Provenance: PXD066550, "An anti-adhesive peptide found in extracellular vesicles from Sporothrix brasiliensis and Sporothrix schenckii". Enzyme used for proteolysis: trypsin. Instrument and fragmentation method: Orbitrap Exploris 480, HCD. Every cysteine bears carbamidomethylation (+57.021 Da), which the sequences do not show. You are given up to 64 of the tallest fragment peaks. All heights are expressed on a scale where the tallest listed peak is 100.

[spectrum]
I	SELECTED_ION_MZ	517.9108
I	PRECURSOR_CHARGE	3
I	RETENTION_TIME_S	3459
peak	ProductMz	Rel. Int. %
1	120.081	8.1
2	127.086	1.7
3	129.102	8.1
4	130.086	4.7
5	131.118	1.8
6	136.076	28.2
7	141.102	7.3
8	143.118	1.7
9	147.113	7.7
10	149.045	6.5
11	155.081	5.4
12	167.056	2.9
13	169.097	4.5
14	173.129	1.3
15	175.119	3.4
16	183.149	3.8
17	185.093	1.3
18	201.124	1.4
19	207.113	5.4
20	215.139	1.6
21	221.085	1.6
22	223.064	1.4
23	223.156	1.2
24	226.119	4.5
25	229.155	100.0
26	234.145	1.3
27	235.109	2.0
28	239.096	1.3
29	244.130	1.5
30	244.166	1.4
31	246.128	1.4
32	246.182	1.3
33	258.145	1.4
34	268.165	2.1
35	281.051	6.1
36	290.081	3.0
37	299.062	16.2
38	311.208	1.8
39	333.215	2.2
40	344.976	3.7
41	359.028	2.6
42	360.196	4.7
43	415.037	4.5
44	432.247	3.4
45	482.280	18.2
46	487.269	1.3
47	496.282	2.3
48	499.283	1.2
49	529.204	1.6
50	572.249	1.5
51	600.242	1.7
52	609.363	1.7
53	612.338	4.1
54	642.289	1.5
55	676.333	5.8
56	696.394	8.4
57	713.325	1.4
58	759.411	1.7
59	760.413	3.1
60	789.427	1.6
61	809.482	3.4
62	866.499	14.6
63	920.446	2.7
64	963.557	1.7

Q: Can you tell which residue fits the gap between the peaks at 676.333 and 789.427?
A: Measured gap 113.094 versus residue mass 113.084: a match to leucine or isoleucine (L/I).

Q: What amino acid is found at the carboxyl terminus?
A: K (lysine).

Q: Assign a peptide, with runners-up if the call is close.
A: YADEFHIPM[+15.9949]PTSK - 0.99

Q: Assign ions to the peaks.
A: y1 = 147.113, y2 = 234.145, y4 = 432.247, y6 = 676.333, y7 = 789.427, b2 = 235.109, y1-H2O = 129.102, y1-NH3 = 130.086, y6-CH4SO = 612.338, a2 = 207.113, F immonium = 120.081, Y immonium = 136.076

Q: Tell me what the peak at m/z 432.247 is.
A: m/z 432.247 is identified as y4, representing the last 4 residues (PTSK), charge 1+.

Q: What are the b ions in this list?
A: b2.

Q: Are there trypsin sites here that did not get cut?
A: Missed cleavages: none.

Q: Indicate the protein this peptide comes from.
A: HMG box domain-containing protein (SEUCBS140593_004872, A0ABP0BRX7, Sporothrix eucalyptigena), residues 202 to 214.